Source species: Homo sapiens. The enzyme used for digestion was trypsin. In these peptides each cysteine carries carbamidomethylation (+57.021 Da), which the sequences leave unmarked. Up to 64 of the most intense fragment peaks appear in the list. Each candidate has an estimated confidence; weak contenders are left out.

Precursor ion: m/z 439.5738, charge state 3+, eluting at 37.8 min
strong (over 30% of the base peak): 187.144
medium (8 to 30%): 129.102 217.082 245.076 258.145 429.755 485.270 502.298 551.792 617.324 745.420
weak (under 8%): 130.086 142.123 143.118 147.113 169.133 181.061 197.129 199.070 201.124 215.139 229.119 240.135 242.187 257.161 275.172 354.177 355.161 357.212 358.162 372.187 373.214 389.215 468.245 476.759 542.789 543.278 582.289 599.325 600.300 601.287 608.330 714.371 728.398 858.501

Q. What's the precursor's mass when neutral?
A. (m/z − 1.00728) × 3 = 1315.700 Da.

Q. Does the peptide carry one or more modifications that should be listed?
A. No, nothing to report.

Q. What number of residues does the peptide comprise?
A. It contains 11 residues.

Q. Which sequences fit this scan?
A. TIDELKDLNQK
Confidence: 99%
Close rivals: none

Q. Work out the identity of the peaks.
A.
mz,ion
129.102,y1-H2O
130.086,y1-NH3
147.113,y1
187.144,a2
197.129,b2-H2O
201.124,internal-ID-CO
215.139,b2
217.082,internal-DE-CO
229.119,internal-ID
242.187,internal-LK
245.076,internal-DE
257.161,y2-H2O
258.145,y2-NH3
275.172,y2
357.212,internal-LKD
358.162,internal-IDE
372.187,y3-NH3
373.214,y6^2
389.215,y3
429.755,y7^2
485.270,y4-NH3
502.298,y4
542.789,y9-H2O^2
543.278,y9-NH3^2
551.792,y9^2
600.300,y5-NH3
608.330,y10^2
617.324,y5
728.398,y6-NH3
745.420,y6
858.501,y7

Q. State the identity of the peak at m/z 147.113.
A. For m/z 147.113, the assignment is y1: the last residue (K), charge 1+.

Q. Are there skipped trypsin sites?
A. 1 (after K6).

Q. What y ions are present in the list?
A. y1, y2, y3, y4, y5, y6, y7, y9 and y10.